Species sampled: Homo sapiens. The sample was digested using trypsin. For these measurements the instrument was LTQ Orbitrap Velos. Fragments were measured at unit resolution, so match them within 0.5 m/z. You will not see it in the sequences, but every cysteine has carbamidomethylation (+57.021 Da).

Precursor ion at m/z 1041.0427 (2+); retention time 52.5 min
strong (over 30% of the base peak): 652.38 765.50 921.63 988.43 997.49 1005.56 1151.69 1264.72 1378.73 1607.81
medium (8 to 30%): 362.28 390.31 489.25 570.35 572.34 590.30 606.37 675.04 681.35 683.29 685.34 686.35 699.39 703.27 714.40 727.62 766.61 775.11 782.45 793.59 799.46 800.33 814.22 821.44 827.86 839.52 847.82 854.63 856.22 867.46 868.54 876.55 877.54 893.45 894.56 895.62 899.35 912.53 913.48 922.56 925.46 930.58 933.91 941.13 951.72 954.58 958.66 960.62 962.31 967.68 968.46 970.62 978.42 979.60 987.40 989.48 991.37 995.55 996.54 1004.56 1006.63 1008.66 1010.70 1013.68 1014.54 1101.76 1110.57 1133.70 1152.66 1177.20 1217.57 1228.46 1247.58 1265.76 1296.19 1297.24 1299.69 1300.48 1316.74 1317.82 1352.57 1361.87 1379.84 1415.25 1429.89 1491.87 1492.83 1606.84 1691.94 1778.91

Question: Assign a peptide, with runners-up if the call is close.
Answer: TPYLDLNLETGVLYVNEK, probability 99%

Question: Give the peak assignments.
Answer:
b3	362.28
y3	390.31
y4	489.25
b5-H2O	572.34
b5	590.30
y5	652.38
b6-H2O	685.34
b6	703.27
y6	765.50
y6 isotope	766.61
b7-H2O	799.46
b8-H2O	912.53
b8-NH3	913.48
y8	921.63
y8 isotope	922.56
b8	930.58
y9-H2O	1004.56
y9-NH3	1005.56
y9-NH3 isotope	1006.63
y10	1151.69
y10 isotope	1152.66
b11	1217.57
y11	1264.72
y11 isotope	1265.76
b12-NH3	1299.69
b12	1316.74
b12 isotope	1317.82
y12	1378.73
y12 isotope	1379.84
b13	1429.89
y13	1491.87
y13 isotope	1492.83
y14	1606.84
y14 isotope	1607.81
b15	1691.94